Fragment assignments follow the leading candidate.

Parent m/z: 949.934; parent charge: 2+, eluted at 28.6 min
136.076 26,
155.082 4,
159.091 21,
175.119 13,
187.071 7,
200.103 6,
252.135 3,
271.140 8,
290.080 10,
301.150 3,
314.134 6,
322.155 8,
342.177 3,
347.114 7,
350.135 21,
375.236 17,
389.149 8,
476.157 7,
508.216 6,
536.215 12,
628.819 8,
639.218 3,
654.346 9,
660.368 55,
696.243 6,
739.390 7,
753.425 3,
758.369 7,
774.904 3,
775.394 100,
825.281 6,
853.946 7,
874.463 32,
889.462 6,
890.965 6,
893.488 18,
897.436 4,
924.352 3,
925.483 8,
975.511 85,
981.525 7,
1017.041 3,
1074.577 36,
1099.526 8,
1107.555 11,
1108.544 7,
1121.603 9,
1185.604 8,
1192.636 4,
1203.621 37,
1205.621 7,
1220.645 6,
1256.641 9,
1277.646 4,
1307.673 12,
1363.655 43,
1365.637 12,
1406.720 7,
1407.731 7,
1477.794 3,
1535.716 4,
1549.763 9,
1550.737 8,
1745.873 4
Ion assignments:
| m/z | ion |
|---|---|
| 175.119 | y1 |
| 375.236 | y3 |
| 660.368 | y6 |
| 775.394 | y7 |
| 874.463 | y8 |
| 975.511 | y9 |
| 1074.577 | y10 |
| 1203.621 | y11 |
| 1363.655 | y12 |
| 187.071 | b2 |
| 350.135 | b3 |
| 536.215 | b4 |
| 696.243 | b5 |
| 825.281 | b6 |
| 924.352 | b7 |
| 758.369 | y7-NH3 |
| 1185.604 | y11-H2O |
| 508.216 | a4 |
| 290.080 | int. C[Carbamidomethyl]E |
| 389.149 | int. C[Carbamidomethyl]EV |
| 476.157 | int. WC[Carbamidomethyl]E |
| 136.076 | imm. Y |
| 159.091 | imm. W |
Proposed peptides:
* GEYWC[Carbamidomethyl]EVTVN[Deamidated]GLDTVR - near certain, 99%
Modifications: carbamidomethylation on C5 and deamidation on N10 | Calculated mass: 1897.8516 Da | Bonds covered: 11 of 15 | Taxon: Homo sapiens | Stretches of unproven order: G1-E2, G11-D13, T14-V15

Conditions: The sample analysed here came from Homo sapiens. The experiment used HCD for fragmentation.